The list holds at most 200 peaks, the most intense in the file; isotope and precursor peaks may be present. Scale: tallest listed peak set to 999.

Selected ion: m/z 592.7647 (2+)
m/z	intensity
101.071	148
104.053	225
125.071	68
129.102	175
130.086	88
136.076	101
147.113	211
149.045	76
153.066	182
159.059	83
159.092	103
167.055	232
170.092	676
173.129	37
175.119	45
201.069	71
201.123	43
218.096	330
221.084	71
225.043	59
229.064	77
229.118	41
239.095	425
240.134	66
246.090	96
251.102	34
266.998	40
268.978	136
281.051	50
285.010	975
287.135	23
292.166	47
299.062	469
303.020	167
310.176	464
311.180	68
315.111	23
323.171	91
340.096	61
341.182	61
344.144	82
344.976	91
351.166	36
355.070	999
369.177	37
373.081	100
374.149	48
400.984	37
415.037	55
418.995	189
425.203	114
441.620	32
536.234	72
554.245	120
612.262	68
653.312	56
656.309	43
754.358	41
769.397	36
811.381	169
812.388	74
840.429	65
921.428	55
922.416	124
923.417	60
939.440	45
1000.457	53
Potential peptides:
#1 NMQGTVEDYK (very high)
Modifications: none; Calculated mass: 1183.5179 Da; Explained intensity: 33%; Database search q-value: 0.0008; Residues the ladder does not order: N1-M2
Matched peaks: 101.071 [imm. Q], 104.053 [imm. M], 129.102 [y1-H2O], 130.086 [y1-NH3], 136.076 [imm. Y], 147.113 [y1], 218.096 [a2], 229.064 [b2-NH3], 246.090 [b2], 287.135 [int(QGT)], 292.166 [y2-H2O], 310.176 [y2], 311.180 [y2 13C], 344.144 [int(VED)], 374.149 [b3], 425.203 [y3], 536.234 [y4-H2O], 554.245 [y4], 653.312 [y5], 754.358 [y6], 811.381 [y7], 812.388 [y7 13C], 921.428 [y8-H2O], 922.416 [y8-NH3], 923.417 [y8-NH3 13C], 939.440 [y8]

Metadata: The sample was sourced from Rattus norvegicus. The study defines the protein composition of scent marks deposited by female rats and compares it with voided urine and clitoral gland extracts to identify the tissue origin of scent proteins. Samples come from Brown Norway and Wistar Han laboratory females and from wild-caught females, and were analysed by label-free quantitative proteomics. Experimental condition: method: nanoLC-MS/MS, data-dependent acquisition, label-free. Digested with trypsin.